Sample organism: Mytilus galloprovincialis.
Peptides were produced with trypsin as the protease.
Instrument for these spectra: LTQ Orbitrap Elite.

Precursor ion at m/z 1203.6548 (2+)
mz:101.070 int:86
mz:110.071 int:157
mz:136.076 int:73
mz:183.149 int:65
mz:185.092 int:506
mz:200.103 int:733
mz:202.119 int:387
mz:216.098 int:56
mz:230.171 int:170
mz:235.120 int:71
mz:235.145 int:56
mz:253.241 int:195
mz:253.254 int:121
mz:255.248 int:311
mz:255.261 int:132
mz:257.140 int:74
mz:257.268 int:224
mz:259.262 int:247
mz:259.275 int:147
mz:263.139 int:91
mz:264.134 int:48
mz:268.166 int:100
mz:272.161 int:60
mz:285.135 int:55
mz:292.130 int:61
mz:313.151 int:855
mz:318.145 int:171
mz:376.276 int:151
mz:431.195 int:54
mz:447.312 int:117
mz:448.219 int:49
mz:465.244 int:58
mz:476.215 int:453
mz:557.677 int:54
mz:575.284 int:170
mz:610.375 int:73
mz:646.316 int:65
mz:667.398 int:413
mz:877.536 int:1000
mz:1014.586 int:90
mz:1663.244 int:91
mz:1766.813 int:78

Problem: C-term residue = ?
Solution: Lysine [K].

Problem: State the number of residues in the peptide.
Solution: 21 amino acid residues.

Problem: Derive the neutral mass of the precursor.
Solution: Using (m/z − 1.00728) × 2, the mass is 2405.295 Da.

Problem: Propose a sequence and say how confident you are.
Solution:
1. [Acetyl]-AAQYVASAGLTAVFHPIGYAK[TMT6plex]	very strong, 99%

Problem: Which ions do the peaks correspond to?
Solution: 101.070 Q immonium, 110.071 H immonium, 136.076 Y immonium, 185.092 b_2, 200.103 int AQ, 216.098 int SAG, 230.171 tag ion, 235.120 int HP, 235.145 int YV-CO, 257.140 int FH-CO, 263.139 int YV, 264.134 int QY-CO, 268.166 int PIG, 272.161 int GLT, 285.135 int FH, 292.130 int QY, 313.151 b_3, 376.276 y_1, 447.312 y_2, 448.219 a_4, 476.215 b_4, 575.284 b_5, 610.375 y_3, 646.316 b_6, 667.398 y_4, 877.536 y_6, 1014.586 y_7

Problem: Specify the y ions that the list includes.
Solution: y1, y2, y3, y4, y6 and y7.